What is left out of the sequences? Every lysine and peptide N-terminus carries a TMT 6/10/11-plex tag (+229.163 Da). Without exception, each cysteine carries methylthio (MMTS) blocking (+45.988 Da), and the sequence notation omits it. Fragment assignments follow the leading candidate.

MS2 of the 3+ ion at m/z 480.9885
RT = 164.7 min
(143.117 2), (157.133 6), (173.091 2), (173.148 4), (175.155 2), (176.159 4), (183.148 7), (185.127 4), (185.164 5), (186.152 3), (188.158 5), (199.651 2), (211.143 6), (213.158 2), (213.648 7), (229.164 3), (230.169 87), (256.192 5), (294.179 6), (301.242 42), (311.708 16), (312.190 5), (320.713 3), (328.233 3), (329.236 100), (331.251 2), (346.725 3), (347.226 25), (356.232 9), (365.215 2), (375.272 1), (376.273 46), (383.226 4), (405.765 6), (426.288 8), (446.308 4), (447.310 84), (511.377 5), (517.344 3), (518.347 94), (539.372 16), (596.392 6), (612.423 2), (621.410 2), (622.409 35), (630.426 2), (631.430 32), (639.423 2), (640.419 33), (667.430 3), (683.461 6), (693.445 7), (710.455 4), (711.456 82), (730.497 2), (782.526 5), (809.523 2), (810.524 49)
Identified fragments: 376.273 [y1 +K], 447.310 [y2 +A], 518.347 [y3 +A], 631.430 [y4 +I], 730.497 [y5 +V], 329.236 [b1 +V], 426.288 [b2 +P], 539.372 [b3 +I], 640.419 [b4 +T], 711.456 [b5 +A], 810.524 [b6 +V], 622.409 [b4-18], 693.445 [b5-18], 301.242 [a1], 511.377 [a3], 612.423 [a4], 683.461 [a5], 782.526 [a6], 157.133 [internal IA-28], 173.091 [internal TA], 183.148 [internal PI-28], 185.127 [internal IA], 185.164 [internal VI-28], 211.143 [internal PI], 213.158 [internal VI], 294.179 [internal PIT-18], 312.190 [internal PIT], 383.226 [internal PITA], 230.169 [intact tag]
Best hit: VPITAVIAAK (prob. 99%)
Chemical formula: C62[13C]8H123N13[15N]2O16; Calculated mass: 1439.9481 Da; Cleavages seen: 9 of 9; Observed mass: 1439.944 Da; Residues the ladder does not order: none

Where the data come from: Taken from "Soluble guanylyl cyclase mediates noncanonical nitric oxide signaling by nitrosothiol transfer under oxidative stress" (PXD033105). Organisms in this study: Mus musculus and Rattus norvegicus. The protease here was trypsin. Instrument used: Q Exactive HF.